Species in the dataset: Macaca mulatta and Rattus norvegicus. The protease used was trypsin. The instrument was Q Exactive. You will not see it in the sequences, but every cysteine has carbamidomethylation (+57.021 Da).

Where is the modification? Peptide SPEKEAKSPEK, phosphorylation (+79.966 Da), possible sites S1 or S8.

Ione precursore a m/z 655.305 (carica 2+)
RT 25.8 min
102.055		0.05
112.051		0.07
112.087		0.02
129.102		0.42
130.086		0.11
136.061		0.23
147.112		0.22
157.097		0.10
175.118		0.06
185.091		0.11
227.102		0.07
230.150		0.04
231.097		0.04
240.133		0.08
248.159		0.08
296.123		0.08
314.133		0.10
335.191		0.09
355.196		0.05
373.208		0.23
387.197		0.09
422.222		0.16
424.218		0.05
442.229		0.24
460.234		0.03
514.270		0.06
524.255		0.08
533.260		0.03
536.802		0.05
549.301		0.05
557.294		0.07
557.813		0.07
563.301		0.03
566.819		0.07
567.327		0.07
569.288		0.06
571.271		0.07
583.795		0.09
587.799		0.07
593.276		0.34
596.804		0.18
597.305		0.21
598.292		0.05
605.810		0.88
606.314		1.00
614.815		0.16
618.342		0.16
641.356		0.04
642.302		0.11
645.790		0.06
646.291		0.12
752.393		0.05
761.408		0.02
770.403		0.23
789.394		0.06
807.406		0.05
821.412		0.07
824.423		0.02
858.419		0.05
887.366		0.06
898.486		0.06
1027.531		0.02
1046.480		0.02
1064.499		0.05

Modification site S8, peptide SPEKEAKS(ph)PEK. ion(s): b2 at 185.091, b3 at 314.133 and b6 at 642.302 | fits: S8 | does not fit: S1.

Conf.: 0.98
Ions assigned: [(102.055, "imm E"), (129.102, "y1-H2O"), (130.086, "y1-NH3"), (147.112, "y1"), (157.097, "a2"), (185.091, "b2"), (296.123, "b3-H2O"), (314.133, "b3"), (355.196, "y3-H2O"), (373.208, "y3"), (424.218, "b4-H2O"), (442.229, "b4"), (514.270, "y9-H3PO4(2+)"), (533.260, "b10-H3PO4(2+)"), (571.271, "b5"), (606.314, "precursor-H3PO4(2+)"), (641.356, "y6-H3PO4"), (642.302, "b6"), (646.291, "precursor-H2O(2+)"), (752.393, "b7-H2O"), (770.403, "b7"), (1027.531, "y9-H3PO4")]